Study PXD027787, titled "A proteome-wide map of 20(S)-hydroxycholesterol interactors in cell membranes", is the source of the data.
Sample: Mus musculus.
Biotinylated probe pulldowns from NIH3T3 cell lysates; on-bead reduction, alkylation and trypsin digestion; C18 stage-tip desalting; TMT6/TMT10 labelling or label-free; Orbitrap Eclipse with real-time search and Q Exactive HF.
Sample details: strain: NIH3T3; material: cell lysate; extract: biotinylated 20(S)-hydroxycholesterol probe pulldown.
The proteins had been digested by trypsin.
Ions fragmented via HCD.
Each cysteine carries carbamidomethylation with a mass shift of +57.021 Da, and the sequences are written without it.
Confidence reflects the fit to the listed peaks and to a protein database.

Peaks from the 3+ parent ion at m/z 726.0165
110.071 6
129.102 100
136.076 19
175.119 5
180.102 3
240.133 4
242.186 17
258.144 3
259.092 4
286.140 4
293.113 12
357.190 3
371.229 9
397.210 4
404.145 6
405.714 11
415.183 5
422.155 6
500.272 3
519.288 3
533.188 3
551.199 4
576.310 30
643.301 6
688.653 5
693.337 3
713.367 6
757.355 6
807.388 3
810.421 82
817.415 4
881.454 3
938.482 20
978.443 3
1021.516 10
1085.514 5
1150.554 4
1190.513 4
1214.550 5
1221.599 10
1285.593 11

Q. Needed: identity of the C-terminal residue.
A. R (arginine).

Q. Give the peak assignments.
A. y1 +R (175.119), y5 (519.288), y6 +G (576.310), y7 +H (713.367), y7++ (357.190), y8 +P (810.421), y8++ (405.714), y9 +A (881.454), y10 +G (938.482), y11 +M(+15.99) (1085.514), y12 +E (1214.550), y13 +A (1285.593), y13++ (643.301), y15++ +EV (757.355), b2 +IK (242.186), b3 +E (371.229), b4 +E (500.272), y11-CH4SO (1021.516), y12-CH4SO (1150.554), y13-CH4SO (1221.599), int. KE-H2O (240.133), int. KE (258.144), int. EE (259.092), int. EY (293.113), int. EEY-H2O (404.145), int. EEY (422.155), int. EEYE (551.199), imm. H (110.071), imm. Y (136.076)

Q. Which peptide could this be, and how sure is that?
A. IKEEYEVAEM(+15.99)GAPHGSASVR [0.99]

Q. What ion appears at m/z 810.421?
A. The peak at m/z 810.421 is y8: the last 8 residues (PHGSASVR), charge 1+.

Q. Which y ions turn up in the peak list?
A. y1, y5, y6, y7, y8, y9, y10, y11, y12, y13 and y15.

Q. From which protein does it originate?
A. Interferon-induced transmembrane protein 3 (Ifitm3, Q9CQW9), residues 23 to 42.

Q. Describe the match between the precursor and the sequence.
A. The expected m/z is 726.0162, making the error +0.5 ppm.